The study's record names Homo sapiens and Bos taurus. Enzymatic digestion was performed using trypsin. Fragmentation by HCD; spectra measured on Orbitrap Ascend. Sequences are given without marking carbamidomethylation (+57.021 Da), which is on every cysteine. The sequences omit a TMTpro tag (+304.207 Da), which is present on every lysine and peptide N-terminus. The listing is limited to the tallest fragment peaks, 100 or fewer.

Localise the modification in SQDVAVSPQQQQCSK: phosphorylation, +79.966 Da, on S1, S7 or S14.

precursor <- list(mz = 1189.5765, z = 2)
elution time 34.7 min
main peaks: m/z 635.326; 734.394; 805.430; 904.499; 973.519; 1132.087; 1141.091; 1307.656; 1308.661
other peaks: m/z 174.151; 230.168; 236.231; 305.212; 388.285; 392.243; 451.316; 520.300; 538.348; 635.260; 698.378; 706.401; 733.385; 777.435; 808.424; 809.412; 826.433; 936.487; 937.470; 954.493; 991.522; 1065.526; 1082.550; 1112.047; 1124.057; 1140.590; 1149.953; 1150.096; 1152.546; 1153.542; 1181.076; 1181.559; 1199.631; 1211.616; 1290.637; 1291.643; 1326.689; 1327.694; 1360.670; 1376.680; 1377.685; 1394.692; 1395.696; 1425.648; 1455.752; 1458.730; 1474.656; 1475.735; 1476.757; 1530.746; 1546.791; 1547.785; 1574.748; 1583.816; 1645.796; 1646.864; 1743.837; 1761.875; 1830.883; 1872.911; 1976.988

Agreement with b3 at 635.326, b4 at 734.394 and b5 at 805.430 is found for S7 but not for S1. Localization to S7 is in line with y2 at 538.348, y3 at 698.378 and y8 at 1307.656; localization to S14 is not. Localized to S7: SQDVAVS[Phospho]PQQQQCSK.

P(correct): 0.99
Fragment annotation:
  305.212 intact tag
  392.243 b1
  451.316 y1
  520.300 b2
  538.348 y2
  635.326 b3
  698.378 y3
  706.401 a4
  734.394 b4
  777.435 a5
  805.430 b5
  808.424 y4-H2O
  809.412 y4-NH3
  826.433 y4
  904.499 b6
  936.487 y5-H2O
  937.470 y5-NH3
  954.493 y5
  973.519 b7-H3PO4
  1065.526 y6-NH3
  1082.550 y6
  1140.590 precursor-H3PO4 2+
  1290.637 y8-NH3
  1291.643 y8-NH3 iso1
  1307.656 y8
  1308.661 y8 iso1
  1326.689 b10-H3PO4
  1327.694 b10-H3PO4 iso1
  1376.680 y9-H3PO4
  1377.685 y9-H3PO4 iso1
  1474.656 y9
  1475.735 y10-H3PO4
  1546.791 y11-H3PO4
  1743.837 y12